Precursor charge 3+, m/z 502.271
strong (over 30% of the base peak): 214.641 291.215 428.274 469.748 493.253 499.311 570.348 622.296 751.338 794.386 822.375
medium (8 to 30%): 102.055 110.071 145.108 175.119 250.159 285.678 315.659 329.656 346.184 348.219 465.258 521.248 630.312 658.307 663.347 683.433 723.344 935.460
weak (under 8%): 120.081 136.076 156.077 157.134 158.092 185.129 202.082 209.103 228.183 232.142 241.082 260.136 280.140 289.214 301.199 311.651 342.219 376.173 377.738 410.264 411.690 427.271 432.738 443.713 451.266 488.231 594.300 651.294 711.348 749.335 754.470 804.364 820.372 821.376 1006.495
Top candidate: (+144.10)-SNFEEALAAHK(+144.10) (99%)
Mods: an iTRAQ 4-plex tag on the N-terminus and an iTRAQ 4-plex tag on K11
Molecular formula: C61[13C]6H105N17[15N]2O20
Bonds covered: 10 of 10
Observed mass: 1503.791 Da
Order not fixed by the main ion series: none
Peak labels: 291.215 (y1+ +K(+144.10)), 428.274 (y2+ +H), 214.641 (y2++), 499.311 (y3+ +A), 250.159 (y3++), 570.348 (y4+ +A), 285.678 (y4++), 683.433 (y5+ +L), 342.219 (y5++), 754.470 (y6+ +A), 377.738 (y6++), 232.142 (b1+ +(+144.10)-S), 346.184 (b2+ +N), 493.253 (b3+ +F), 622.296 (b4+ +E), 751.338 (b5+ +E), 822.375 (b6+ +A), 935.460 (b7+ +L), 1006.495 (b8+ +A), 410.264 (y2-H2O+), 804.364 (b6-H2O+), 465.258 (a3+), 594.300 (a4+), 723.344 (a5+), 794.386 (a6+), 157.134 (AL-CO internal), 185.129 (AL internal), 209.103 (AH internal), 280.140 (AAH internal), 102.055 (imm E), 110.071 (imm H), 120.081 (imm F), 145.108 (tag ion)

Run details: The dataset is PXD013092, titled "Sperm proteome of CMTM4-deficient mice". In terms of species, the sample is from Mus musculus. Experimental condition: material: sperm; itraq mix: Cmtm4 knockout and wild type. Cleaved with trypsin. MS/MS acquired on Q Exactive.